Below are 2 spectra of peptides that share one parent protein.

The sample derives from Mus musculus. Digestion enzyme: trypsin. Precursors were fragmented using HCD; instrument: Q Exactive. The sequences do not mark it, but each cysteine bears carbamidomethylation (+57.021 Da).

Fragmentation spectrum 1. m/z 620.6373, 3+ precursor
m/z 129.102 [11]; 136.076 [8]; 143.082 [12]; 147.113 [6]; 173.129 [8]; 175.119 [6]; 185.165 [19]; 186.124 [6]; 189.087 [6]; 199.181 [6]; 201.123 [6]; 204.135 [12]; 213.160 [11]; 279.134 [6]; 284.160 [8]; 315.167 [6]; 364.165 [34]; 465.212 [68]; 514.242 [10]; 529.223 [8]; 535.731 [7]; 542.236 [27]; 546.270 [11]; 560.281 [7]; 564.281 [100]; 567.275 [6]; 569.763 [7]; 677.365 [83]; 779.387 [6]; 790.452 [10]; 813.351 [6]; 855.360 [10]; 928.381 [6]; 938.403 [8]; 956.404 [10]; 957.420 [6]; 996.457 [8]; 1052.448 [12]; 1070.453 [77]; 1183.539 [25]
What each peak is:
- 147.113: y1
- 204.135: y2
- 364.165: y3
- 465.212: y4
- 564.281: y5
- 677.365: y6
- 790.452: y7
- 143.082: b2
- 542.236: b5
- 855.360: b8
- 956.404: b9
- 1070.453: b10
- 535.731: b10^2
- 1183.539: b11
- 129.102: y1-18
- 186.124: y2-18
- 546.270: y5-18
- 938.403: b9-18
- 1052.448: b10-18
- 514.242: a5
- 173.129: int(VT-28)
- 185.165: int(IV-28)
- 201.123: int(VT)
- 213.160: int(IV)
- 529.223: int(PTDTN)
Proposed peptide: AADFHPTDTNIIVTCGK (confidence 0.99)

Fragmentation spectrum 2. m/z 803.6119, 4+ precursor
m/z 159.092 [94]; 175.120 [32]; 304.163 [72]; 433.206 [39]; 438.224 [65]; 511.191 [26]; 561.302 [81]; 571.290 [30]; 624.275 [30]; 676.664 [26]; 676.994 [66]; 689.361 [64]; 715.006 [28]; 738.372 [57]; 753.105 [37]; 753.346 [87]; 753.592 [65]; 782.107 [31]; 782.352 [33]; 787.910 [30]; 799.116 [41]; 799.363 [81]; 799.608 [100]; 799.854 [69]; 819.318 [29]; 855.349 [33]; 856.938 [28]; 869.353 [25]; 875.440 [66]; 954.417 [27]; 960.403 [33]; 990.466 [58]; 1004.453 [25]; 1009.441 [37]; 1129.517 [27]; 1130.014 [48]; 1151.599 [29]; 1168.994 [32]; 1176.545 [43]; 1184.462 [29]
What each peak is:
- 175.120: y1
- 304.163: y2
- 433.206: y3
- 561.302: y4
- 689.361: y5
- 875.440: y6
- 438.224: y6^2
- 990.466: y7
- 1176.545: y8
- 738.372: y11^2
- 787.910: y12^2
- 571.290: y13^3
- 676.664: y16^3
- 715.006: y17^3
- 1129.517: y18^2
- 753.346: y18^3
- 511.191: b6
- 624.275: b7
- 855.349: b9
- 954.417: b10
- 1184.462: b12
- 819.318: b16^2
- 1168.994: b22^2
- 960.403: b19-17^2
- 1009.441: b20-18^2
- 799.116: p-18^4
- 799.363: p-17^4
- 159.092: immonium W
- 799.608: p-17^4 13C
- 799.854: p-17^4 13C2
- 1130.014: y18^2 13C
Proposed peptide: SN[Deamidated]GGGHLCAVDDSNDHVLSVWDWQKEER (confidence 0.95)

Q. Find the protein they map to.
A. Echinoderm microtubule-associated protein-like 1 (Eml1, Q05BC3).

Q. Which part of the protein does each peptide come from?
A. SNGGGHLCAVDDSNDHVLSVWDWQKEER (335-362), AADFHPTDTNIIVTCGK (375-391).

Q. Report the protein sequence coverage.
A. That is 45 of 814 residues, so 6%.